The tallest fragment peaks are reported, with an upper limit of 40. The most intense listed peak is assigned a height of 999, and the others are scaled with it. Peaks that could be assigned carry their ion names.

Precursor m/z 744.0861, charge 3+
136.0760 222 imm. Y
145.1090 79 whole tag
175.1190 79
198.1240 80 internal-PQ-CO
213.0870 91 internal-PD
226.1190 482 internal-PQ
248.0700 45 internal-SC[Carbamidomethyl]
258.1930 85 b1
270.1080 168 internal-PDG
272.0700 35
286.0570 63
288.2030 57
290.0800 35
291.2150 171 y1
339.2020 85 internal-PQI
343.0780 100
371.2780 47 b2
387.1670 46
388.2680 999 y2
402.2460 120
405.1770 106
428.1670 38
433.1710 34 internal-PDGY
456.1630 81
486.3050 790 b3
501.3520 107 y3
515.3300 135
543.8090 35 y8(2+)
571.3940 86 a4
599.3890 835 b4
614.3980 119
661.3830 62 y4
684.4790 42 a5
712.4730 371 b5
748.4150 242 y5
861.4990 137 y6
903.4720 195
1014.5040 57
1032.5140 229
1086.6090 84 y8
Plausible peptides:
#1 [iTRAQ4plex]-IIDLIPDGYPQISC[Carbamidomethyl]LPK[iTRAQ4plex] (almost certain, 99%)
Elemental formula: C97[13C]6H168N22[15N]2O28S | Theoretical neutral mass: 2229.2323 Da | Precursor mass error: +1.9 ppm | Matched intensity: 78% | Bond coverage: 12 of 16 | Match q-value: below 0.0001 | Organism: Mus musculus | Residues whose order the peaks leave open: P6-Y9, P10-Q11

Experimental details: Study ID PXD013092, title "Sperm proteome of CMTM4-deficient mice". The sample was prepared from Mus musculus. Sample details: material: sperm; itraq mix: Cmtm4 knockout and wild type. Enzyme: trypsin. MS/MS acquired on Q Exactive.